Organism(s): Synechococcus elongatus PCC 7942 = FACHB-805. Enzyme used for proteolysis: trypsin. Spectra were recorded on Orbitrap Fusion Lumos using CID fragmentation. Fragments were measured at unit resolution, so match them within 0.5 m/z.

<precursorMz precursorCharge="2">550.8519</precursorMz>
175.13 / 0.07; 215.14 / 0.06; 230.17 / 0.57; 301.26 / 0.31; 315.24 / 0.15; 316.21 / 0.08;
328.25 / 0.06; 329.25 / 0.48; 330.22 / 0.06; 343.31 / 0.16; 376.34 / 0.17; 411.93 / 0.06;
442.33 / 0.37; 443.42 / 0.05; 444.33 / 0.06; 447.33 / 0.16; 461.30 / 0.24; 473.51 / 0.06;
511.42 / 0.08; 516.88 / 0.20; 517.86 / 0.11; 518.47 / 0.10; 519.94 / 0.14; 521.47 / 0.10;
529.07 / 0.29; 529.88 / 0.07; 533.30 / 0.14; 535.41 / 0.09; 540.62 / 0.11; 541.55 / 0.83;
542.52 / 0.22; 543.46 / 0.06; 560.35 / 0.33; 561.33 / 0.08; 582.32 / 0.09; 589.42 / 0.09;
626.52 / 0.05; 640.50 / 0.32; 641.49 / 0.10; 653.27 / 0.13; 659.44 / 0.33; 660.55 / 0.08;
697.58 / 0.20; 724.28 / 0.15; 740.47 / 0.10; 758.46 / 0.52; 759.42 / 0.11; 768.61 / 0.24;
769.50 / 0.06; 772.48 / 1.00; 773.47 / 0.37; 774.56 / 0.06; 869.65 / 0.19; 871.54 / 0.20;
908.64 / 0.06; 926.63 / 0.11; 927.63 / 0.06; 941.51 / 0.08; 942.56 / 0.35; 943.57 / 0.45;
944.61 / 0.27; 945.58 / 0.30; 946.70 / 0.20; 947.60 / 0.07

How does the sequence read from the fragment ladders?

Neutral mass 1099.689 Da (precursor m/z 550.8519, 2+).

Here is the y series, read from the C-terminus and starting from water plus a proton (19.018):
y1 175.13: +156.11 = R
y ion 461.30: +286.17 = residues left unassigned
y ion 560.35: +99.05 = V
y ion 659.44: +99.09 = V
y ion 772.48: +113.04 = L/I
Between the last y ion and the whole peptide (MH+): 328.22 = V with the terminal +229.16

Stepping through the b ions from the N-terminus, beginning from a proton (1.007):
b1 329.25: +328.24 = V with the terminal +229.16
b2 442.33: +113.08 = L/I
b4 640.50: +198.17 = a gap consistent with P + T, or V + V
b5 697.58: +57.08 = G
b6 768.61: +71.03 = A
b7 869.65: +101.04 = T
b8 926.63: +56.98 = G
End of the b ladder to MH+ - H2O: 156.06 = R

The match is the peptide [TMT6plex]-VLVVGATGR. Its calculated mass is 1099.692 Da. The masses do not tell L from I, so that choice is not read from the ladders.

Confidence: secure, 99%
Peak identities: 175.13 y1, 215.14 y2-NH3, 301.26 a1, 315.24 y3-H2O, 329.25 b1, 442.33 b2, 444.33 y5-NH3, 461.30 y5, 560.35 y6, 561.33 y6 isotope, 640.50 b4, 641.49 b4 isotope, 659.44 y7, 660.55 y7 isotope, 697.58 b5, 768.61 b6, 769.50 b6 isotope, 772.48 y8, 773.47 y8 isotope, 869.65 b7, 908.64 b8-H2O, 926.63 b8, 927.63 b8 isotope